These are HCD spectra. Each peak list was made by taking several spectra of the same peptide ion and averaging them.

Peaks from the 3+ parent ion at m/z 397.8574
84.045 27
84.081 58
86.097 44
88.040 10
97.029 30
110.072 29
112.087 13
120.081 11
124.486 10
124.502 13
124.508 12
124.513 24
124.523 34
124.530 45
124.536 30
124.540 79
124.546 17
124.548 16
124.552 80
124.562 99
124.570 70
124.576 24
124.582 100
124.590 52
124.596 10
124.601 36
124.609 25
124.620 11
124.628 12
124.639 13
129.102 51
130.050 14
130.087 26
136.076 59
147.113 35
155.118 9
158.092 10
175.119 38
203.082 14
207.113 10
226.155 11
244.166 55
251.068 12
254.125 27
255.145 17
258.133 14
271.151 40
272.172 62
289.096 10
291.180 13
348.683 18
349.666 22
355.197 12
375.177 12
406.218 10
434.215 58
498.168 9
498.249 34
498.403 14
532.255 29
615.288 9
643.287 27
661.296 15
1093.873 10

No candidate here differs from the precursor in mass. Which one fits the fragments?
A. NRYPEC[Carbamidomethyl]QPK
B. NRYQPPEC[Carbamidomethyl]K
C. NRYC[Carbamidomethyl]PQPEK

Final answer: A, NRYPEC[Carbamidomethyl]QPK. Match counts for b and y ions: 6 for A, 4 for B and 4 for C.

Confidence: confident
Ions assigned:
mz,ion
147.11,y1
244.17,y2
532.26,y4
661.30,y5
271.15,b2
434.22,b3
129.10,y1-H2O
130.09,y1-NH3
226.16,y2-H2O
355.20,y3-NH3
254.13,b2-NH3
643.29,b5-NH3
406.22,a3
84.05,imm. E-H2O
84.08,imm. K-NH3
112.09,imm. R-NH3